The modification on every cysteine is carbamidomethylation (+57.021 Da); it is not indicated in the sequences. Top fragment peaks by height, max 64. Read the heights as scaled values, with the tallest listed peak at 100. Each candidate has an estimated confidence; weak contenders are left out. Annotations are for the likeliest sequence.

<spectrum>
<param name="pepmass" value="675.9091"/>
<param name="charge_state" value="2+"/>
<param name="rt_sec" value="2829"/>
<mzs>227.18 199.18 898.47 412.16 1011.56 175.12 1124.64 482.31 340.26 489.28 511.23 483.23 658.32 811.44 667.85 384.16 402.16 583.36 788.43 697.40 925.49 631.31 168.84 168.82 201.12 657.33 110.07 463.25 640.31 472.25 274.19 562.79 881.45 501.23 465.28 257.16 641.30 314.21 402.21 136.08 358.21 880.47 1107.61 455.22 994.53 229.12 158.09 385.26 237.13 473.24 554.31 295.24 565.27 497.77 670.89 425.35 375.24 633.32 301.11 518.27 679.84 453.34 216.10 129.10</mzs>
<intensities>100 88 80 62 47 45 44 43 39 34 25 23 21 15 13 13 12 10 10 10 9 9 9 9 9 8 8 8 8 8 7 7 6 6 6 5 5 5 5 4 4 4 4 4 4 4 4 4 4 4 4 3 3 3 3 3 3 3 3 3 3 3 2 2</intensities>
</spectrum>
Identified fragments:
175.12,y1 +R
385.26,y3 +PL
482.31,y4 +P
583.36,y5 +T
697.40,y6 +N
811.44,y7 +N
898.47,y8 +S
1011.56,y9 +I
1124.64,y10 +I
227.18,b2 +LI
340.26,b3 +I
453.34,b4 +I
158.09,y1-NH3
465.28,y4-NH3
880.47,y8-H2O
881.45,y8-NH3
994.53,y9-NH3
497.77,y9-NH3 2+
1107.61,y10-NH3
554.31,y10-NH3 2+
199.18,a2
425.35,a4
201.12,internal-IS
216.10,internal-NT
314.21,internal-IIS
Suggested sequence: LIIISNNTPPLR, probability 99%
Formula: C61H107N17O17; Mass error: +0.4 ppm; Explained intensity: 61%; Bonds covered: 9 of 11; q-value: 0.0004; Species: Psylliodes chrysocephalus; Precursor neutral mass: 1349.804 Da; Order not fixed by the main ion series: P10-L11

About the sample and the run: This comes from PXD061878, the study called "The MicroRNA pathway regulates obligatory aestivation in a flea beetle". Sample source (organism): Psylliodes chrysocephalus. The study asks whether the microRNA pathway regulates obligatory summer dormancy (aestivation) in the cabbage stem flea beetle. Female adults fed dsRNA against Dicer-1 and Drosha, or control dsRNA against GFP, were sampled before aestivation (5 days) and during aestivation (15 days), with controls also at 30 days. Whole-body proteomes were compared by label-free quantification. The sample: material: whole body, adult females (pool of 4). The proteins underwent trypsin digestion. The peptide ions were fragmented by HCD; the mass spectrometer was Q Exactive.